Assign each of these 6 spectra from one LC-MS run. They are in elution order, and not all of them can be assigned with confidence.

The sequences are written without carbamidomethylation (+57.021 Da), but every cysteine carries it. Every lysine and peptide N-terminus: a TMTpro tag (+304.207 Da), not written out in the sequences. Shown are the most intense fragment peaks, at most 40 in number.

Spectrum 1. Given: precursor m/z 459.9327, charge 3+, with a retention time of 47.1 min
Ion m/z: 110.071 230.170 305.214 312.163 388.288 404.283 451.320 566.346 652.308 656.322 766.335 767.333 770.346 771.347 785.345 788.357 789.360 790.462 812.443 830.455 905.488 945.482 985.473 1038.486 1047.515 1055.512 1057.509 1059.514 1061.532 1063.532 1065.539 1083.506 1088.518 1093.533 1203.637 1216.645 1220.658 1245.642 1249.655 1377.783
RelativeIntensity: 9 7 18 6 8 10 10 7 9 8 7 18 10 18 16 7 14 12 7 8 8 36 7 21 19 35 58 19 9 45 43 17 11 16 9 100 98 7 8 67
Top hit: VLSADDK with a sodium ion in place of a proton (+21.982 Da); the site is not settled
Match probability: 30%
Precursor neutral mass: 1376.776 Da
Peak assignments: cleaved tag (305.214); b1 (404.283); y1 (451.320); y2 (566.346); b5 (812.443); precursor (1377.783)

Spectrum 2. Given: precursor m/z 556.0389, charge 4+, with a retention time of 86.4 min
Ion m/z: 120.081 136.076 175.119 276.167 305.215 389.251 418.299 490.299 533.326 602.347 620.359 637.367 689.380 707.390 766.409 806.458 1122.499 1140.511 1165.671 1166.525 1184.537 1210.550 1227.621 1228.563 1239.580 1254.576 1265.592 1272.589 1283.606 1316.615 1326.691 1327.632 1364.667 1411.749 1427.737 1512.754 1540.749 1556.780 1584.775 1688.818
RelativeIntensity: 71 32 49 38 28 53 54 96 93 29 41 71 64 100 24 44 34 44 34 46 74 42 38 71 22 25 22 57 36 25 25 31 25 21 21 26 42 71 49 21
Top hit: LDSSVVPNTVTEFTITR and a calcium ion in place of two protons (+37.947 Da), position not fixed by the fragments
Match probability: 90%
Precursor neutral mass: 2220.126 Da
Peak assignments: immonium F (120.081); y1 (175.119); y2 (276.167); cleaved tag (305.215); y3 (389.251); b1 (418.299); y4 (490.299); b2 (533.326); b3-H2O (602.347); b3 (620.359); y5 (637.367); b4-H2O (689.380); b4 (707.390); b5 (806.458); y11 (1316.615); a12 (1556.780); b12 (1584.775); y15 (1688.818)

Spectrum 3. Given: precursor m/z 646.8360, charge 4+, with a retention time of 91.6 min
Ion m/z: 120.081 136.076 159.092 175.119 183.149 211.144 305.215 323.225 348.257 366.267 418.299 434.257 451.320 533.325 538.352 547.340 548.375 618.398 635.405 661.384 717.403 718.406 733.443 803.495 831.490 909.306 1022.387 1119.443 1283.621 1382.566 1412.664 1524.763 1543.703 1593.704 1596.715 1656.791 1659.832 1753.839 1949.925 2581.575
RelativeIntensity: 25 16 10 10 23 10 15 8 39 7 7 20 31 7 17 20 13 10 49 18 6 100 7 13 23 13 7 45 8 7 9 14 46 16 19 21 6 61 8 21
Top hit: ELNGLPIMESNYFDPSK plus a sodium ion in place of a proton (+21.982 Da), site not determined
Match probability: 90%
Precursor neutral mass: 2583.315 Da
Peak assignments: immonium F (120.081); immonium Y (136.076); int LP-CO (183.149); int LP (211.144); cleaved tag (305.215); b1 (434.257); y1 (451.320); y2 (538.352); b2 (547.340); y3 (635.405); b3 (661.384); b4 (718.406); a5 (803.495); b5 (831.490); y9 (1412.664); b11 (1524.763); y10 (1543.703); y11 (1656.791); y12 (1753.839); b14 (1949.925)

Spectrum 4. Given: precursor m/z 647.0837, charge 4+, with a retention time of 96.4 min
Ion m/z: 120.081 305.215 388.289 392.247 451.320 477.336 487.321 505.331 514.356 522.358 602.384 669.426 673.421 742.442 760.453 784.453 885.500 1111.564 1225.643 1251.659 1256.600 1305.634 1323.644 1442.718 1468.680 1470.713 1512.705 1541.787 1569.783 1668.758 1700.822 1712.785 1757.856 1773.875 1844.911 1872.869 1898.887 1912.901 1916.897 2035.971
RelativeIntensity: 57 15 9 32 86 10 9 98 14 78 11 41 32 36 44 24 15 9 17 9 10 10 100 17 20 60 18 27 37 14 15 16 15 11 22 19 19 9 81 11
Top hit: SLPASLAEPDFVMTDFAK with a calcium ion in place of two protons (+37.947 Da) (unlocalised)
Match probability: 90%
Precursor neutral mass: 2584.306 Da
Peak assignments: immonium F (120.081); cleaved tag (305.215); b1 (392.247); y1 (451.320); a2 (477.336); b2-H2O (487.321); b2 (505.331); y2 (522.358); b3 (602.384); y3 (669.426); b4 (673.421); b5-H2O (742.442); b5 (760.453); y4 (784.453); y5 (885.500); b10-H2O (1305.634); b10 (1323.644); a11 (1442.718); b11 (1470.713); y10 (1512.705); a12 (1541.787); b12 (1569.783); b13 (1700.822); y12 (1712.785); b15-H2O (1898.887); y14 (1912.901); b15 (1916.897)

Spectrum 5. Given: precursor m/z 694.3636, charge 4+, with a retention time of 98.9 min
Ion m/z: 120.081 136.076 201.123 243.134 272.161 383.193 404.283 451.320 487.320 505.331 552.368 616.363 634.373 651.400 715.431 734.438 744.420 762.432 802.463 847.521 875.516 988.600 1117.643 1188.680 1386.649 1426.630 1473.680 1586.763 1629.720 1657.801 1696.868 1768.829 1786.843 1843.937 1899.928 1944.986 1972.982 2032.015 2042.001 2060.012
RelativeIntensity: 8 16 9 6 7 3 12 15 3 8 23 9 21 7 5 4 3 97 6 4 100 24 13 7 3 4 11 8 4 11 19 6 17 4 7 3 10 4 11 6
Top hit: VTEQLIEAISNGDFESYTK with a sodium ion in place of a proton (+21.982 Da); the site is not settled
Match probability: 90%
Precursor neutral mass: 2773.425 Da
Peak assignments: immonium F (120.081); immonium Y (136.076); int IS (201.123); int IE (243.134); int AIS (272.161); b1 (404.283); y1 (451.320); b2-H2O (487.320); b2 (505.331); y2 (552.368); b3-H2O (616.363); b3 (634.373); y3 (715.431); a4 (734.438); b4-H2O (744.420); b4 (762.432); y4 (802.463); a5 (847.521); b5 (875.516); b6 (988.600); b7 (1117.643); b8 (1188.680); y9 (1386.649); y10 (1473.680); y11 (1586.763); y12 (1657.801); b13 (1696.868); y13-H2O (1768.829); y13 (1786.843); b14 (1843.937); y14 (1899.928); a15 (1944.986); b15 (1972.982); a16 (2032.015); b16-H2O (2042.001); b16 (2060.012)

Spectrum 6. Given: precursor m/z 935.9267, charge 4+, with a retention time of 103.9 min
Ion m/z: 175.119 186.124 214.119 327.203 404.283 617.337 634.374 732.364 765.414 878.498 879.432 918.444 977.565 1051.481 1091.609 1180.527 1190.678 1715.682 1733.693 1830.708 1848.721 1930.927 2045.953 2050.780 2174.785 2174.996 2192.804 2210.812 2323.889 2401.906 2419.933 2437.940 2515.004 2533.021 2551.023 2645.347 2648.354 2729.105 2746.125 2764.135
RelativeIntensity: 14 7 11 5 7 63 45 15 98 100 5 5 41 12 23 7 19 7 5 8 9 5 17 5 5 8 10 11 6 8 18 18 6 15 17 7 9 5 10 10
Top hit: VTEMLVNVLNICSDDELGSEEDGFDGATAAAR and a calcium ion in place of two protons (+37.947 Da), position not fixed by the fragments
Match probability: 90%
Precursor neutral mass: 3739.678 Da
Peak assignments: y1 (175.119); int VN-CO (186.124); int VN (214.119); int LVN (327.203); b1 (404.283); y7 (617.337); b3 (634.374); y8 (732.364); b4 (765.414); b5 (878.498); y9 (879.432); y10-H2O (918.444); b6 (977.565); y11 (1051.481); b7 (1091.609); y12 (1180.527); b8 (1190.678); y18-H2O (1830.708); y18 (1848.721); b15 (2045.953); y20 (2050.780); b16 (2174.996); y21-H2O (2192.804); y21 (2210.812); y22 (2323.889); y23-H2O (2419.933); y23 (2437.940); y24-H2O (2533.021); y24 (2551.023); y26-H2O (2746.125); y26 (2764.135)

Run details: Sample from Rattus norvegicus. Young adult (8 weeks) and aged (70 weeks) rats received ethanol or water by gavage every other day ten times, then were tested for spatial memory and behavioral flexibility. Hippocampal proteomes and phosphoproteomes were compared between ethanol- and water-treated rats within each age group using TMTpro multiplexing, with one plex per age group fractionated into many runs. The sample: material: hippocampus; time: aged (70 weeks old at start); tmt mix: ethanol gavage and water gavage rats; fraction: 3. Digested with trypsin. What were the spectra measured on? Q Exactive HF.